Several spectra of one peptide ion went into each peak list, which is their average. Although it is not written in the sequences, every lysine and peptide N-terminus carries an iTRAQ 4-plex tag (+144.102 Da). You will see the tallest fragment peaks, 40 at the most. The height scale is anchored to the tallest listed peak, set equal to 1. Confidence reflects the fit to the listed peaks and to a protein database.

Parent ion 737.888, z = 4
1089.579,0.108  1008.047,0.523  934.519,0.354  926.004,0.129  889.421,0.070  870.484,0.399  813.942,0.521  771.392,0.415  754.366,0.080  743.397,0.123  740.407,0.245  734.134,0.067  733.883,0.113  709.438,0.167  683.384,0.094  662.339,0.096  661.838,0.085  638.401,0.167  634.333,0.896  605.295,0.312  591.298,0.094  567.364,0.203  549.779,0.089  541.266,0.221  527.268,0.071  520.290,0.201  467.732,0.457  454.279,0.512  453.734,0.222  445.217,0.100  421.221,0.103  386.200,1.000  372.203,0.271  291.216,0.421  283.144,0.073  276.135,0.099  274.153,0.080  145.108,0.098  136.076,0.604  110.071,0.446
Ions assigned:
ion	m/z
imm. H	110.071
imm. Y	136.076
whole tag	145.108
b1	274.153
FQ internal	276.135
y1	291.216
b5²⁺	386.200
b2	421.221
y2	454.279
b6²⁺	467.732
b3	520.290
b7²⁺	541.266
y3	567.364
b8²⁺	605.295
b4	634.333
y4	638.401
b9²⁺	661.838
b9²⁺ 13C	662.339
y11²⁺	683.384
y5	709.438
y12²⁺	740.407
a5	743.397
b5-NH3	754.366
b5	771.392
y13²⁺	813.942
y14²⁺	870.484
y15-NH3²⁺	926.004
y15²⁺	934.519
y16²⁺	1008.047
y17²⁺	1089.579
Candidate sequences:
  EFVNHYFQLFNSGRNELAALYK 99%
Modifications: only the fixed ones; Elemental formula: C132[13C]6H202N34[15N]2O36; Monoisotopic mass: 2947.5224 Da; Backbone bonds with an ion: 16 of 21; Residues the ladder does not order: S12-L17

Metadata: This one is from Plasmodium falciparum. Fragmentation = HCD.